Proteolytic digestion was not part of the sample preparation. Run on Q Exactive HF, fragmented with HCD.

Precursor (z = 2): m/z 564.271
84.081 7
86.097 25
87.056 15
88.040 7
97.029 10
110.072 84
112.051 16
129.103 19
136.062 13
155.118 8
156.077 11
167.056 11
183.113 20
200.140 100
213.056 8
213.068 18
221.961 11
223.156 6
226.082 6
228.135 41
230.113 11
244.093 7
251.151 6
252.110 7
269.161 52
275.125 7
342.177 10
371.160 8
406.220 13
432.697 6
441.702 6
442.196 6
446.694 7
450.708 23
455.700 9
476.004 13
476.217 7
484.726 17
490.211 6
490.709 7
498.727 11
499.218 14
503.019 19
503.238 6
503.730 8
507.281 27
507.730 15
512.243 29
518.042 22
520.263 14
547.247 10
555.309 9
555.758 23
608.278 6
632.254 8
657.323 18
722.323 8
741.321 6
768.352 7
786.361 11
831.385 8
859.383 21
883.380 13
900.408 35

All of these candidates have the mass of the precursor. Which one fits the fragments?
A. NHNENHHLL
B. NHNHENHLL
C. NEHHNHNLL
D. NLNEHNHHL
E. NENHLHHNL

D
The counts of b and y ions that match are 2 for A, 3 for B, 3 for C, 13 for D and 5 for E.

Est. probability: 99%
Annotation: 86.097 is L/I immonium, 87.056 is a1, 110.072 is H immonium, 200.140 is a2, 226.082 is int. NE-H2O, 228.135 is b2, 244.093 is int. NE, 251.151 is y2-H2O, 252.110 is int. HN, 269.161 is y2, 275.125 is int. HH, 342.177 is b3, 406.220 is y3, 441.702 is y7-H2O^2, 442.196 is y7-NH3^2, 450.708 is y7^2, 490.211 is b8-NH3^2, 490.709 is b8-NH3^2 M+1, 498.727 is b8^2, 503.238 is y4-NH3, 520.263 is y4, 555.758 is prec-NH3^2, 608.278 is b5, 657.323 is y5, 722.323 is b6, 768.352 is y6-H2O, 786.361 is y6, 831.385 is a7, 859.383 is b7, 883.380 is y7-NH3, 900.408 is y7